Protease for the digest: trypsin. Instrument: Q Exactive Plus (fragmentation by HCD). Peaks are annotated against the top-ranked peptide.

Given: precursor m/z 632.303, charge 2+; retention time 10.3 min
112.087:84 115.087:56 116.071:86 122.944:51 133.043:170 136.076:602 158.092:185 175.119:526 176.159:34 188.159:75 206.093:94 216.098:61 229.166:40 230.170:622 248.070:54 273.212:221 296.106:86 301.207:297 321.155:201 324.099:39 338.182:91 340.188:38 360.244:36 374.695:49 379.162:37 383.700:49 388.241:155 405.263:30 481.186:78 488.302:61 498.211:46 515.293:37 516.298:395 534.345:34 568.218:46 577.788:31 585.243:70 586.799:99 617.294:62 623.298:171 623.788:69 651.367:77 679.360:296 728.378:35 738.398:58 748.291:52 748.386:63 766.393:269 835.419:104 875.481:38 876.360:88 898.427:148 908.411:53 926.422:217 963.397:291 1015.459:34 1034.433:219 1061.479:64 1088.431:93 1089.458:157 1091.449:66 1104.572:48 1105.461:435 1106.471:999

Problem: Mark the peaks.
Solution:
175.119 → y1
338.182 → y2
498.211 → y3
585.243 → y4
876.360 → y6
963.397 → y7
301.207 → b1
388.241 → b2
516.298 → b3
679.360 → b4
766.393 → b5
926.422 → b6
158.092 → y1-NH3
321.155 → y2-NH3
481.186 → y3-NH3
568.218 → y4-NH3
748.386 → b5-H2O
908.411 → b6-H2O
273.212 → a1
360.244 → a2
488.302 → a3
651.367 → a4
738.398 → a5
898.427 → a6
623.298 → precursor-H2O^2
623.788 → precursor-NH3^2
216.098 → int. SQ
248.070 → int. SC[Carbamidomethyl]
296.106 → int. C[Carbamidomethyl]Y-CO
324.099 → int. C[Carbamidomethyl]Y
379.162 → int. SQY
112.087 → imm(R-NH3)
133.043 → imm(C(cam))
136.076 → imm(Y)
230.170 → whole tag

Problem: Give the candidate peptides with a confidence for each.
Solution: [TMT6plex]-ASQYSC[Carbamidomethyl]YR (prob. 99%)

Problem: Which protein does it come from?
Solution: Testin (TES, Q90YH9), residues 231 to 238.

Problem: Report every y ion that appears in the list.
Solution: y1, y2, y3, y4, y6 and y7.

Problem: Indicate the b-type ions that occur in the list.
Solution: b1, b2, b3, b4, b5 and b6.

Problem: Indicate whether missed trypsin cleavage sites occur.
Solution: Missed sites: 0.